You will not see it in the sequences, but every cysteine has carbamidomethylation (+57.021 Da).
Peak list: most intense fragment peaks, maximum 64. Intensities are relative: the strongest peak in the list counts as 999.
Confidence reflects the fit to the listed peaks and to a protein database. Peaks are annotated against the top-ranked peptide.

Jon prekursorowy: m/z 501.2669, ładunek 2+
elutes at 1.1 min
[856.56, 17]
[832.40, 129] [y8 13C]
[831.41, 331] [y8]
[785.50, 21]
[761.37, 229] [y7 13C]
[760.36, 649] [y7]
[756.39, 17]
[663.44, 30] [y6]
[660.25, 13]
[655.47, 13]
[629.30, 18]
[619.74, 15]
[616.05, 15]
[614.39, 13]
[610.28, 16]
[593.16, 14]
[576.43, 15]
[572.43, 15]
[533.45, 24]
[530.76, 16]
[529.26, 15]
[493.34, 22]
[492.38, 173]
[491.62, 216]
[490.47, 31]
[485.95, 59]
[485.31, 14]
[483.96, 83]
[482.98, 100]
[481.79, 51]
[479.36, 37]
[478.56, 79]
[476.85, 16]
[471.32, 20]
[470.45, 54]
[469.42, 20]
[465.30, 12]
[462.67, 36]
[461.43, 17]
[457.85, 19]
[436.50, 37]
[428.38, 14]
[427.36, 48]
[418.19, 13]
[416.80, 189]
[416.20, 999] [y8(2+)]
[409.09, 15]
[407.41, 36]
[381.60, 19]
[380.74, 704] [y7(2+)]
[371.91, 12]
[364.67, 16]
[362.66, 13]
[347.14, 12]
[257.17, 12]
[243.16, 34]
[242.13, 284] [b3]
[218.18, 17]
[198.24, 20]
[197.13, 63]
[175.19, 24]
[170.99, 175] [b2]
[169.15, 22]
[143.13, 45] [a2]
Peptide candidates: {"AVAPSTQEAK": 0.99}
Molecular formula: C42H72N12O16
Intensity explained: 65%
Bonds covered: 3 of 9
Protein: Small ribosomal subunit protein uS5 C-terminal domain-containing protein (Tb10.70.0530, Q38AX6)
Taxon: Trypanosoma brucei
Order not fixed by the main ion series: A1-V2, S5-K10

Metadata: Sampled organism(s): Trypanosoma brucei brucei TREU927. Recorded for this sample: strain: TREU927; material: affinity-purified mitoribosomal small subunit assembly intermediate. Protease used: trypsin. Spectrometer: LTQ Orbitrap Elite. MS2 resolution: low (0.5 m/z tolerance).